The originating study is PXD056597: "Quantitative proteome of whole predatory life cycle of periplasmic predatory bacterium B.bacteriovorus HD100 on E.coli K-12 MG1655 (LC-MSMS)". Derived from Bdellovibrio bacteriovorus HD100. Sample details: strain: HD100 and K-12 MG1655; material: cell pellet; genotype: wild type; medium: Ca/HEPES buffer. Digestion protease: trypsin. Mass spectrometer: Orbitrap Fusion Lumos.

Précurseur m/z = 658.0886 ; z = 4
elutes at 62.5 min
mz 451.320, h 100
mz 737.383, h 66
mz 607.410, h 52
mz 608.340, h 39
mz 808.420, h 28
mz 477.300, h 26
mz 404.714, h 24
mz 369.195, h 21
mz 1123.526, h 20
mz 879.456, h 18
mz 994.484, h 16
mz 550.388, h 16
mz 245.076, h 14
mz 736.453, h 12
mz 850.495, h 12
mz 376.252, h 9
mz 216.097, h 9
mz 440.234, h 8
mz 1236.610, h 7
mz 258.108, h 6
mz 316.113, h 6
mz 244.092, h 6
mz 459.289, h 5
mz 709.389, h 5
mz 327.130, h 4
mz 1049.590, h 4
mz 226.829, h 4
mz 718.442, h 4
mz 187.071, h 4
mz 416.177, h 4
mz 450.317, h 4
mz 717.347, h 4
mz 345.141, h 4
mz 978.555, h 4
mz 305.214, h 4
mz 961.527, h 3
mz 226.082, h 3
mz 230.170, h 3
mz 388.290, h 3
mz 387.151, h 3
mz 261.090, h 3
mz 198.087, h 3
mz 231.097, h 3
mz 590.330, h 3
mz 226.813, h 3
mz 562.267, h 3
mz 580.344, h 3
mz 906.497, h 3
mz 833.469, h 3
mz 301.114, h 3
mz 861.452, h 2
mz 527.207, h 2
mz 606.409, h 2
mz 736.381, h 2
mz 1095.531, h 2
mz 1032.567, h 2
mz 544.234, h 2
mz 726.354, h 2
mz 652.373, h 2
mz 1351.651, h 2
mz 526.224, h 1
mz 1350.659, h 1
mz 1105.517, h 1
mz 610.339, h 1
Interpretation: [+304.2071]-ATMEAADEINTEAQNEGVK[+304.2071]
ID confidence: 99%
Alternative assignments: none
Modifications: a TMTpro tag on the N-terminus and a TMTpro tag on K19
Elemental formula: C97[13C]14H183N25[15N]4O41S
Monoisotopic mass: 2628.3198 Da
Share of listed intensity explained: 85%
Backbone bonds with an ion: 17 of 18
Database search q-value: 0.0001
Source protein: Uncharacterized protein (Bd1327, Q6MND1)
Organism: Bdellovibrio bacteriovorus
Peak identities: 451.320 y(1), 550.388 y(2), 607.410 y(3), 736.453 y(4), 850.495 y(5), 978.555 y(6), 1049.590 y(7), 376.252 b(1), 477.300 b(2), 608.340 b(3), 737.383 b(4), 808.420 b(5), 879.456 b(6), 994.484 b(7), 1123.526 b(8), 1236.610 b(9), 1350.659 b(10), 718.442 y(4)-H2O, 833.469 y(5)-NH3, 961.527 y(6)-NH3, 1032.567 y(7)-NH3, 459.289 b(2)-H2O, 590.330 b(3)-H2O, 861.452 b(6)-H2O, 1105.517 b(8)-H2O, 580.344 a(3), 709.389 a(4), 1095.531 a(8), 187.071 internal AD, 198.087 internal NT-H2O, 216.097 internal NT, 226.082 internal NE-H2O, 231.097 internal TE, 244.092 internal NE, 245.076 internal DE, 258.108 internal AAD, 261.090 internal ME, 301.114 internal NEG, 316.113 internal ADE, 327.130 internal NTE-H2O, 345.141 internal NTE, 387.151 internal EAAD, 416.177 internal NTEA, 305.214 tag ion, 1351.651 b(10) M+1